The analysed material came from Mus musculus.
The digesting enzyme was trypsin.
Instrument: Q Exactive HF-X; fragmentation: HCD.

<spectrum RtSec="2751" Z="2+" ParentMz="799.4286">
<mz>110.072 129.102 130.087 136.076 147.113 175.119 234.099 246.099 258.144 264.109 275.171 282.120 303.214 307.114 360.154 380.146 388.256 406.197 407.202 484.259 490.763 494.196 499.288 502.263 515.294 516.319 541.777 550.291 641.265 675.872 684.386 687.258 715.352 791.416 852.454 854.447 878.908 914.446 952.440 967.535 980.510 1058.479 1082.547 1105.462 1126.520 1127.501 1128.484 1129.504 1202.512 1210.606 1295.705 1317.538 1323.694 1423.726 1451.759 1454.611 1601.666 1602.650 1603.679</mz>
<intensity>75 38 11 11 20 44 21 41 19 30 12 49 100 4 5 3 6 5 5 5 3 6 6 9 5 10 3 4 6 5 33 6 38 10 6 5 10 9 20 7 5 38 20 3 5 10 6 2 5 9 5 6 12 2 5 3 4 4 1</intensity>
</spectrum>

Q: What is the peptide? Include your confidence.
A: TEPREQLLDQLQK
How sure: high, 99%
Close rivals: n/a

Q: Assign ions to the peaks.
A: 129.102 -> y(1)-H2O | 130.087 -> y(1)-NH3 | 147.113 -> y(1) | 258.144 -> y(2)-NH3 | 275.171 -> y(2) | 388.256 -> y(3) | 484.259 -> b(4) | 499.288 -> y(4)-NH3 | 516.319 -> y(4) | 541.777 -> b(9)++ | 675.872 -> y(11)-NH3++ | 684.386 -> y(11)++ | 854.447 -> b(7) | 967.535 -> b(8) | 1082.547 -> b(9) | 1210.606 -> b(10) | 1295.705 -> a(11) | 1323.694 -> b(11) | 1451.759 -> b(12)